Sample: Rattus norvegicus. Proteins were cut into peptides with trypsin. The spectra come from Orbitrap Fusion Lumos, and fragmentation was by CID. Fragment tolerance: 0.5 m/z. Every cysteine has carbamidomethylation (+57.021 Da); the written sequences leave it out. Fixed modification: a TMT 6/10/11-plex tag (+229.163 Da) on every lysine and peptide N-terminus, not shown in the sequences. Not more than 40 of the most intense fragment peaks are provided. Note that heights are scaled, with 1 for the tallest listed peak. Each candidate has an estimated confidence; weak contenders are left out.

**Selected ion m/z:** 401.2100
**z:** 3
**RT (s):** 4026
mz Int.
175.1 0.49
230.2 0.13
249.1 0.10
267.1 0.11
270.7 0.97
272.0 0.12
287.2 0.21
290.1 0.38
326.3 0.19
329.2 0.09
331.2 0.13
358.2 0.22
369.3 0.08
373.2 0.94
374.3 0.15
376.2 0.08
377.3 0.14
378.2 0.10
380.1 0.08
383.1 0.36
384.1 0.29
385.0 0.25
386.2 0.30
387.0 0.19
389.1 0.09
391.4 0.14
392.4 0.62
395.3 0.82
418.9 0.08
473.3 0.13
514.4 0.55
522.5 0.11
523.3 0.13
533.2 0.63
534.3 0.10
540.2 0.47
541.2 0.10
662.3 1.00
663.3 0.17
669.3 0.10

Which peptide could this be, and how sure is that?
TAMEHIDR (confident, 99%)

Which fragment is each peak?
y1 (175.1), y4^2 (270.7), y2 (290.1), b1 (331.2), precursor-18^3 (395.3), b7^2 (514.4), b3 (533.2), b3+i (534.3), y4 (540.2), y4+i (541.2), b4 (662.3), b4+i (663.3), y5 (669.3)

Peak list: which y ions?
y1, y2, y4 and y5.

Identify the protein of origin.
Phytanoyl-CoA dioxygenase, peroxisomal (Phyh, P57093), residues 194 to 201.

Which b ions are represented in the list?
b1, b3, b4 and b7.

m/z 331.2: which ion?
Ion: b1. m/z: 331.2. Corresponds to the first residue (T), charge 1+.